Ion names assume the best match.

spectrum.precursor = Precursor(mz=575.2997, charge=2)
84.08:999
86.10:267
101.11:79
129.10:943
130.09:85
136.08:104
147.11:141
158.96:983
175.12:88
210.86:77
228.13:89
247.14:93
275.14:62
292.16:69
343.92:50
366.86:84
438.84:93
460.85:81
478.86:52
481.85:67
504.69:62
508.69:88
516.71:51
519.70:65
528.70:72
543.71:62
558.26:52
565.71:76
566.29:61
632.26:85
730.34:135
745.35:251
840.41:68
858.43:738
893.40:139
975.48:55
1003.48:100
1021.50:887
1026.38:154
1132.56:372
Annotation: 147.11 y1, 632.26 y5, 745.35 y6, 858.43 y7, 1021.50 y8, 292.16 b2, 840.41 b7, 1003.48 b8, 129.10 y1-H2O, 130.09 y1-NH3, 275.14 b2-NH3, 101.11 a1, 566.29 prec-H2O(2+), 84.08 imm. K-NH3, 86.10 imm. L/I, 136.08 imm. Y
Assignment: KYLLENGYK plus a sodium ion in place of a proton (+21.982 Da), site not determined (highly likely, 90%)
Protein match: ABC uptake transporter, substrate-binding protein (NVIE_024150, A0A060HND3)
Organism: Nitrososphaera viennensis

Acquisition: Organism(s): Nitrososphaera viennensis EN76. Experimental condition: strain: EN76; material: membrane fraction; medium: freshwater medium with ammonium chloride and pyruvate; setting: continuous bioreactor culture; extract: n-dodecyl-beta-D-maltoside solubilised membrane proteins, gel bands. The proteins were cleaved with trypsin. Analysis was carried out on Q Exactive HF. The software merged each recognised isotope cluster into one peak at charge 1.